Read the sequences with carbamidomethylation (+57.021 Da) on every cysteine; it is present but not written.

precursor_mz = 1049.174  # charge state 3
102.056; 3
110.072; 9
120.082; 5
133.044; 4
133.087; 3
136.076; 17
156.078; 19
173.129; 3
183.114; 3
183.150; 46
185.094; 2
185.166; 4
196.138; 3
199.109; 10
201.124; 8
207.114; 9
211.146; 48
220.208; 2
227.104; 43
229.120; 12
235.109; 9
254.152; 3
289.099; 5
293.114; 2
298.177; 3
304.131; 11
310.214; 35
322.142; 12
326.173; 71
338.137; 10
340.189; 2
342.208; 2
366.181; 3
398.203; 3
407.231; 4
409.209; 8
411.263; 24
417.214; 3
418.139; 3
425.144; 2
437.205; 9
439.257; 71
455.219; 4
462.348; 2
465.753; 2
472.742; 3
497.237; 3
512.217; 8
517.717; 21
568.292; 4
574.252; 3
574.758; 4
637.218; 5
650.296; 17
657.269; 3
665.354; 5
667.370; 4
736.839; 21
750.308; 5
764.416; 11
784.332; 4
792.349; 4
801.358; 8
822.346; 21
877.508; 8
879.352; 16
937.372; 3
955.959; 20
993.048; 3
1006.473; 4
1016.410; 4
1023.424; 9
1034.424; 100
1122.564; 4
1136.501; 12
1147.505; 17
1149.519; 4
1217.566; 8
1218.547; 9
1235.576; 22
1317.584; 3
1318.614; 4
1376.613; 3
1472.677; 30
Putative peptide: YASICQQN[+0.9840]GLVPIVEPEVIPDGDHDLEH - possible; or YASICQ[+0.9840]QNGLVPIVEPEVIPDGDHDLEH - unlikely; or YASICQQ[+0.9840]NGLVPIVEPEVIPDGDHDLEH - unlikely
Source protein: Fructose-bisphosphate aldolase B (ALDOB, P05062)
Location: 174-201
Neutral mass: 3144.500 Da
Matched peaks under the best match:
mz,ion
156.078,y1
398.203,y3
650.296,y5
822.346,y7
937.372,y8
1034.424,y9
517.717,y9++
1147.505,y10
574.252,y10++
1472.677,y13
736.839,y13++
801.358,y14++
955.959,y17++
235.109,b2
322.142,b3
1023.424,b9
1136.501,b10
1235.576,b11
1016.410,y9-H2O
792.349,y14-H2O++
304.131,b3-H2O
417.214,b4-H2O
1217.566,b11-H2O
1218.547,b11-NH3
207.114,a2
173.129,internal-SI-CO
183.114,internal-SI-H2O
183.150,internal-PI-CO
199.109,internal-EP-CO
201.124,internal-SI
211.146,internal-PI
227.104,internal-EP
229.120,internal-VE
289.099,internal-CQ
310.214,internal-LVP
326.173,internal-VEP
366.181,internal-HDL
425.144,internal-DGDH
439.257,internal-PIVE
455.219,internal-VEPE
665.354,internal-PIVEPE
102.056,imm(E)
110.072,imm(H)
133.044,imm(C(cam))
136.076,imm(Y)
574.758,y10++ M+1

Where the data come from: The sample derives from Homo sapiens. MS2 fragmentation method: HCD.